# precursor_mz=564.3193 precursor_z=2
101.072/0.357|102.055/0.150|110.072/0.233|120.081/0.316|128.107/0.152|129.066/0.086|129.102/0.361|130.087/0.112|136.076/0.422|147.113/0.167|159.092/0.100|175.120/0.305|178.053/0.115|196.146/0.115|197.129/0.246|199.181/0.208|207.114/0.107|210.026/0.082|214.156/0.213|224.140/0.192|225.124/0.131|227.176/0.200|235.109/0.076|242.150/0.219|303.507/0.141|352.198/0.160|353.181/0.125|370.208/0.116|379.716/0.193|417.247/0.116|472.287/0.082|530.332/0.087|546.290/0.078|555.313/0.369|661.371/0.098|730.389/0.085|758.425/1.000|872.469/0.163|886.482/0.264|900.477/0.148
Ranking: {"QLQPMLIER": "99%"}
Mods: none | Calculated mass: 1126.6169 Da | Share of listed intensity explained: 57% | Cleavages seen: 6 of 8 | From protein: Dipicolinate synthase subunit B (KB449_14360, A0ABT6THU7) | Residues: 186-194
Marked peaks: 101.072 (a1) | 102.055 (immonium E) | 175.120 (y1) | 199.181 (internal LI-CO) | 214.156 (a2) | 224.140 (b2-H2O) | 225.124 (b2-NH3) | 227.176 (internal LI) | 242.150 (b2) | 352.198 (b3-H2O) | 353.181 (b3-NH3) | 370.208 (b3) | 379.716 (y6++) | 417.247 (y3) | 530.332 (y4) | 555.313 (precursor-H2O++) | 661.371 (y5) | 758.425 (y6) | 886.482 (y7)

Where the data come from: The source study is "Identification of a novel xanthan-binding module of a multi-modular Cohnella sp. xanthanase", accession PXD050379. Sample species: Cohnella sp. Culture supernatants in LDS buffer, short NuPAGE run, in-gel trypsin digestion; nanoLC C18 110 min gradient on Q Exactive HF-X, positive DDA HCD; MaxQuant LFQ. Recorded for this sample: strain: 56 VKM B-36720; genome: JAZDQE000000000; material: culture supernatant (secretome); extract: in-gel tryptic digest. Enzymatic digestion was performed using trypsin. Fragmentation used: HCD.